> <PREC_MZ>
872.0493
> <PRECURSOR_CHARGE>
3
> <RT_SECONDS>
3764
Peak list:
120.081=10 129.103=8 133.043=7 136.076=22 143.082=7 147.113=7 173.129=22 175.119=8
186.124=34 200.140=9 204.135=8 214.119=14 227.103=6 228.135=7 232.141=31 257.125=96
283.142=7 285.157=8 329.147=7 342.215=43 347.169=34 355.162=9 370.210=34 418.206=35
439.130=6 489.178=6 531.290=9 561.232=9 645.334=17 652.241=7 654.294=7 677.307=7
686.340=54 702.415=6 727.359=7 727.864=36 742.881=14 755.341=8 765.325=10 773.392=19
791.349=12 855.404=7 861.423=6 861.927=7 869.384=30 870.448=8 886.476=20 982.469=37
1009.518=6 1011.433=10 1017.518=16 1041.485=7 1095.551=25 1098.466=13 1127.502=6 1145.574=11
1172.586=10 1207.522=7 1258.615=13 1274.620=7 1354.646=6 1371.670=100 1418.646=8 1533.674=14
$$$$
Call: SIC(cam)GN(deam)GKPLYDYFSGYNGDQMAR (85%)
Formula: C113H164N30O38S2
Backbone bonds with an ion: 8 of 22
Precursor neutral mass: 2613.126 Da
Order not fixed by the main ion series: S1-I2, G4-N5, G6-F13, G15-Y16, G18-A22
Fragment annotation:
120.08	immonium F
133.04	immonium C(cam)
136.08	immonium Y
173.13	a2
175.12	y1
677.31	y6
791.35	y7
1011.43	y9
1041.49	y18²⁺
1098.47	y10
1127.50	y20²⁺
1207.52	y21²⁺

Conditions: Experimental condition: organism: mouse cecal microbiota; treatment: 100% U-13C glucose labelling; medium: deoxygenated M9 medium with 0.3 g/L sodium thioglycolate; setting: anaerobic incubation. The proteins underwent trypsin digestion. Note that the data were acquired on Orbitrap Fusion Lumos with HCD fragmentation.